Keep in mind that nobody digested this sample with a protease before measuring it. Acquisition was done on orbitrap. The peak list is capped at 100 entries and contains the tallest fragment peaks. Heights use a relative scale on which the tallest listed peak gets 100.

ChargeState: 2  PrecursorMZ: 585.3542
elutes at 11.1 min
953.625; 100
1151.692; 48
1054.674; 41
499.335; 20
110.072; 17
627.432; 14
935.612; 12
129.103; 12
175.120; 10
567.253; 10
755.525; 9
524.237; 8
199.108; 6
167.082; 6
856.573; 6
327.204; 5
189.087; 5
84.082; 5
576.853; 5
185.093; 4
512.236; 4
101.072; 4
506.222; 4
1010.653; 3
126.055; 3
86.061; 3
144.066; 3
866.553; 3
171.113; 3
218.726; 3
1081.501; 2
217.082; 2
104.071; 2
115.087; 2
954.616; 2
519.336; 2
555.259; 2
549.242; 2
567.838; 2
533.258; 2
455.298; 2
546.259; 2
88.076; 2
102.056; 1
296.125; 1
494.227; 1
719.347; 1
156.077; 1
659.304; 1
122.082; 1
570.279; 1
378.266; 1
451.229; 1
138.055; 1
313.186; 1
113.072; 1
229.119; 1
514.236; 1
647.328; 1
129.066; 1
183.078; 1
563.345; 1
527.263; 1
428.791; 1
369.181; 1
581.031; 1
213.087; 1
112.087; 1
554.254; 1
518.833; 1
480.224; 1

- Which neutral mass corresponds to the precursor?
  A neutral mass of 1168.694 Da follows from (m/z − 1.00728) × 2.

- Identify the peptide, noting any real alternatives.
  DTPTKKPVKR (99%)

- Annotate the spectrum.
  84.082 Imm-K-NH3, 112.087 Imm-R-NH3, 171.113 int TP-CO, 175.120 y1, 189.087 a2, 199.108 int TP, 217.082 b2, 296.125 b3-H2O, 327.204 int PTK, 378.266 y6 2+, 428.791 y7 2+, 455.298 int PTKK, 499.335 y4, 518.833 y9-H2O 2+, 627.432 y5, 755.525 y6, 856.573 y7, 935.612 y8-H2O, 953.625 y8, 1054.674 y9

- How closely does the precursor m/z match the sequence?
  The m/z calculates to 585.3537, so the error is +0.9 ppm.

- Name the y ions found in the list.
  y1, y4, y5, y6, y7, y8 and y9.

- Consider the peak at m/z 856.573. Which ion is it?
  The annotation at m/z 856.573 is y7, which stands for the last 7 residues (TKKPVKR), charge 1+.

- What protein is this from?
  Exocyst complex component 7 (EXOC7, Q9UPT5), residues 259 to 268.